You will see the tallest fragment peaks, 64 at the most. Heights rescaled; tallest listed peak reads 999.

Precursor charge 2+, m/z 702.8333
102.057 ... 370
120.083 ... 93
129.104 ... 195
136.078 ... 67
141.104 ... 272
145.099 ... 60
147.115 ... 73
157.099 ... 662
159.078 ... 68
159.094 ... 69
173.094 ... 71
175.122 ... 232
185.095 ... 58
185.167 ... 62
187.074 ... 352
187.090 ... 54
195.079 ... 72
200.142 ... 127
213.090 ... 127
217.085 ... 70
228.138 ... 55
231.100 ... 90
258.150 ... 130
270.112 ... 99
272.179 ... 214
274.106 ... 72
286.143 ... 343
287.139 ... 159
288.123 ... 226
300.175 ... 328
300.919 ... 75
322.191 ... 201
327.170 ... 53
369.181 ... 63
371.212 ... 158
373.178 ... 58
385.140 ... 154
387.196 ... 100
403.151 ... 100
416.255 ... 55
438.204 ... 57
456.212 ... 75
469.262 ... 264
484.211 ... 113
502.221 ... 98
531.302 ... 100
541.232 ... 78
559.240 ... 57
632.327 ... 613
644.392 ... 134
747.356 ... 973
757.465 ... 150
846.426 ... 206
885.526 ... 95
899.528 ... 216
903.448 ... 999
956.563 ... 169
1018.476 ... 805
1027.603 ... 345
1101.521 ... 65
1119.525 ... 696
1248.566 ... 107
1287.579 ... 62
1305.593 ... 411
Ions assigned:
903.448,y(7)
747.356,y(5)
1018.476,y(8)
1119.525,y(9)
157.099,b(2)
632.327,y(4)
1305.593,y(11)
102.057,imm. E
187.074,int GE
286.143,b(3)
469.262,y(3)
175.122,y(1)
288.123,int GET
846.426,y(6)
322.191,y(2)
129.104,a(2)
258.150,a(3)
213.090,int ET-H2O
484.211,b(5)-H2O
1248.566,y(10)
403.151,int GETD
387.196,b(4)
270.112,int GET-H2O
502.221,b(5)
120.083,imm. F
231.100,int ET
541.232,b(6)-H2O
274.106,int TDG
217.085,int TD
159.078,int GE-CO
136.078,imm. Y
1101.521,y(9)-H2O
369.181,b(4)-H2O
1287.579,y(11)-H2O
373.178,int TDGV
559.240,b(6)
Proposed sequence: VGETDGVDYFFR [0.99]
Mods: none
Explained intensity: 73%
Species: Carnobacterium maltaromaticum
Measured neutral mass: 1403.652 Da

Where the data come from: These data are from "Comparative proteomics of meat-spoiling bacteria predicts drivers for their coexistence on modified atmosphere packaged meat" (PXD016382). Experimental condition: material: bacterial cells; medium: meat simulation medium; time: exponential growth phase. The protein sample was treated with trypsin for digestion. Acquisition details: instrument Q Exactive HF-X, fragmentation HCD.